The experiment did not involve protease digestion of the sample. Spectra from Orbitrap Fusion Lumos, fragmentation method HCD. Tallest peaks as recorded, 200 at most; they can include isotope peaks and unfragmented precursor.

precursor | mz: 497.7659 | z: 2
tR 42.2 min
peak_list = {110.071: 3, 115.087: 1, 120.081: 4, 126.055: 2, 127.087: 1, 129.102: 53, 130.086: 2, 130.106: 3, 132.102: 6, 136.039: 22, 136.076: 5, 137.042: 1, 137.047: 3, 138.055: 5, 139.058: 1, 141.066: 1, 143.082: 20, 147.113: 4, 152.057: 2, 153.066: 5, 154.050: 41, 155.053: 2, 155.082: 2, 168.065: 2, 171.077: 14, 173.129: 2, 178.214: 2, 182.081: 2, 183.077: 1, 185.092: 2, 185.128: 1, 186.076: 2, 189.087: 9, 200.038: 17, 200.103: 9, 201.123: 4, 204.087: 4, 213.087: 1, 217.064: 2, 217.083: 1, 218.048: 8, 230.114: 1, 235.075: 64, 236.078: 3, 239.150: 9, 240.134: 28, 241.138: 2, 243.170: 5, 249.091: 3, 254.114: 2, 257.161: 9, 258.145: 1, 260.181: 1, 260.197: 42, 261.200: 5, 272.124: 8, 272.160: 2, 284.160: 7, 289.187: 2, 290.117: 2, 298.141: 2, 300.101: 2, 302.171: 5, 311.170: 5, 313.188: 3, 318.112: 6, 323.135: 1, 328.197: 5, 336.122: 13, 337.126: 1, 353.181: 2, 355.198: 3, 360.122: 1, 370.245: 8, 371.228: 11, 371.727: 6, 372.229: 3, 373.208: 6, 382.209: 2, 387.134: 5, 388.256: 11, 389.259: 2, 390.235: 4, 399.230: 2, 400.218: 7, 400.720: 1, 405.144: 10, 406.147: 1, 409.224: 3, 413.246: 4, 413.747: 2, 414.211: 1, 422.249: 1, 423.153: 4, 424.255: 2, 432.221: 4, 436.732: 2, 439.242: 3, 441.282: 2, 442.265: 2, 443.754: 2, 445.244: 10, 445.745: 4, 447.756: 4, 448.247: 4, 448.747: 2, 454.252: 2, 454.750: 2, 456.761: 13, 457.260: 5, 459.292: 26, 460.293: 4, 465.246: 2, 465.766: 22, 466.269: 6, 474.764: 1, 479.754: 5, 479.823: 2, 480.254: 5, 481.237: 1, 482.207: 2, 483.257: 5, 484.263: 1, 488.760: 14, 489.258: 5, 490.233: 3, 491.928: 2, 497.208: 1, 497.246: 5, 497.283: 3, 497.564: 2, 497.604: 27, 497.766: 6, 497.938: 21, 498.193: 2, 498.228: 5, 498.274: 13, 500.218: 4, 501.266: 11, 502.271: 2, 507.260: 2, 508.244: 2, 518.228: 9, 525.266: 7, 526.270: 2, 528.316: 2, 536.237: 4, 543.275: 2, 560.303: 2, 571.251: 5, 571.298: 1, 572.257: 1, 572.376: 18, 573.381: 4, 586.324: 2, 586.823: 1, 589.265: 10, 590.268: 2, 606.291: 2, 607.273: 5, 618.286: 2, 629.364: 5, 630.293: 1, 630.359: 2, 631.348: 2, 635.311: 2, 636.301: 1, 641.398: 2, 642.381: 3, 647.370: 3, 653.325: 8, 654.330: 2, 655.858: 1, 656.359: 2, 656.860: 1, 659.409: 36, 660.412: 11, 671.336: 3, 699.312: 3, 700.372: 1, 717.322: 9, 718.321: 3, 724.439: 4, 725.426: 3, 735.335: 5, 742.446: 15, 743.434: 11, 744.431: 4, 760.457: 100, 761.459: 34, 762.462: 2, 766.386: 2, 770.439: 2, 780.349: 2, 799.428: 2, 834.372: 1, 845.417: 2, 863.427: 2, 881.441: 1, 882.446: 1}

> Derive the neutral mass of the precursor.
In daltons, 993.517, from (m/z − 1.00728) × 2.

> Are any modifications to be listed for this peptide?
Yes, it carries oxidation on M2.

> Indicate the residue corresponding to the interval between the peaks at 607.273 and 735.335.
For a gap of 128.062, the match is glutamine (Q), with residue mass 128.059.

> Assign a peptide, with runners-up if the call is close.
SM[Oxidation]TSLAQKI
Chance of being right: 99%

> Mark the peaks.
y1 = 132.102 | b2-CH4SO = 171.077 | SL-CO internal = 173.129 | LA internal = 185.128 | TS internal = 189.087 | AQ internal = 200.103 | SL internal = 201.123 | b2-H2O = 217.064 | b2 = 235.075 | b2 isotope = 236.078 | y2-NH3 = 243.170 | M[Oxidation]T internal = 249.091 | QK internal = 257.161 | y2 = 260.197 | y2 isotope = 261.200 | b3-CH4SO = 272.124 | SLA internal = 272.160 | TSL-H2O internal = 284.160 | TSL internal = 302.171 | LAQ internal = 313.188 | b3-H2O = 318.112 | AQK internal = 328.197 | b3 = 336.122 | b3 isotope = 337.126 | y3-H2O = 370.245 | y3-NH3 = 371.228 | y3-NH3 isotope = 372.229 | TSLA internal = 373.208 | y3 = 388.256 | y3 isotope = 389.259 | SLAQ internal = 400.218 | b4-H2O = 405.144 | b4-H2O isotope = 406.147 | y8-CH4SO++ = 422.249 | b4 = 423.153 | b8++ = 432.221 | y4-H2O = 441.282 | y4-NH3 = 442.265 | y8-H2O++ = 445.244 | y8-H2O++ isotope = 445.745 | y8++ = 454.252 | y8++ isotope = 454.750 | y4 = 459.292 | y4 isotope = 460.293 | precursor-CH4SO++ = 465.766 | precursor-CH4SO++ isotope = 466.269 | precursor-H2O++ = 488.760 | precursor-H2O++ isotope = 489.258 | precursor++ = 497.766 | a5 = 508.244 | b5-H2O = 518.228 | b5 = 536.237 | b6-CH4SO = 543.275 | y5 = 572.376 | y5 isotope = 573.381 | b6-H2O = 589.265 | b6-H2O isotope = 590.268 | b6 = 607.273 | y6-H2O = 641.398 | y6-NH3 = 642.381 | y6 = 659.409 | y6 isotope = 660.412 | b7-CH4SO = 671.336 | b7-H2O = 717.322 | b7-H2O isotope = 718.321 | b7 = 735.335 | y7-H2O = 742.446 | y7-NH3 = 743.434 | y7 = 760.457 | y7 isotope = 761.459 | y7 2nd isotope = 762.462 | b8-CH4SO = 799.428 | b8-H2O = 845.417 | b8 = 863.427